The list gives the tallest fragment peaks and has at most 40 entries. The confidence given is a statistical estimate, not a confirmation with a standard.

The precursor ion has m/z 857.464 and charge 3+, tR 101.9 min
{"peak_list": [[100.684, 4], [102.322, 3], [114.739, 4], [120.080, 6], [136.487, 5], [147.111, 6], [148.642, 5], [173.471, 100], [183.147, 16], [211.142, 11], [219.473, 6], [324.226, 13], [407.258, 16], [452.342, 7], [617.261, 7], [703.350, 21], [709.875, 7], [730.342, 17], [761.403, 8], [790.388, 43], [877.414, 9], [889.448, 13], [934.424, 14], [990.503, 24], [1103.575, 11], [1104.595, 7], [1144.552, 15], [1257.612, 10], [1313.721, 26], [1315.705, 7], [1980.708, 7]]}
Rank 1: VMQEEIFGPLLPILTVSGADEAIK [99%]
Calculated mass: 2569.3713 Da; Bond coverage: 12 of 23; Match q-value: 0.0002
Marked peaks: 120.080 [imm F]; 147.111 [y1+]; 183.147 [int PL-CO]; 211.142 [int PL]; 324.226 [int PLL]; 617.261 [b5+]; 703.350 [y7+]; 730.342 [b6+]; 790.388 [y8+]; 877.414 [b7+]; 889.448 [y9+]; 934.424 [b8+]; 990.503 [y10+]; 1103.575 [y11+]; 1144.552 [b10+]; 1313.721 [y13+]

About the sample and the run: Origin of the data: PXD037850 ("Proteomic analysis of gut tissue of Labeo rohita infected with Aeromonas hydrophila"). The analysed material came from Labeo rohita. Recorded for this sample: material: intestine tissue; treatment: vehicle (PBS injection); time: 48 hours post infection. The peptides come from proteins digested with trypsin. Acquisition details: instrument Orbitrap Fusion, fragmentation HCD.